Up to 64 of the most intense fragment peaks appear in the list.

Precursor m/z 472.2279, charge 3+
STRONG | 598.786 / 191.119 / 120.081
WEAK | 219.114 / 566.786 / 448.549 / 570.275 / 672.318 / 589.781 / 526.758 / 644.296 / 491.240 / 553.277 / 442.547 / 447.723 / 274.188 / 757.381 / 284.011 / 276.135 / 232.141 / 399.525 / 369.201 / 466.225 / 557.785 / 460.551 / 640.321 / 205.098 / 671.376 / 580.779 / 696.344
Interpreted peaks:
- 120.081: immonium F
- 191.119: a2
- 205.098: internal-FG
- 219.114: b2
- 232.141: y2
- 276.135: b3
- 369.201: y3
- 399.525: y11+++
- 447.723: y7++
- 448.549: y12+++
- 466.225: p-H2O+++
- 491.240: y8++
- 526.758: y9++
- 566.786: y11-CH4SO++
- 570.275: y10++
- 589.781: y11-H2O++
- 598.786: y11++
- 640.321: y12-CH4SO++
- 644.296: y5
- 672.318: y12++
- 757.381: y6
Candidates:
1. AFGSASHLQM(ox)HGR (very high)
PTMs: oxidation on M10
Calculated mass: 1413.6572 Da
Precursor error: +3.3 ppm
Intensity explained: 95%
Bonds covered: 10 of 12
Protein: Zinc finger protein 433 (ZNF433, Q8N7K0)
Position in protein: 570-582
Measured neutral mass: 1413.662 Da

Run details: This sample is of Homo sapiens origin. Enzymatic digestion was performed using trypsin. Fragmentation: HCD.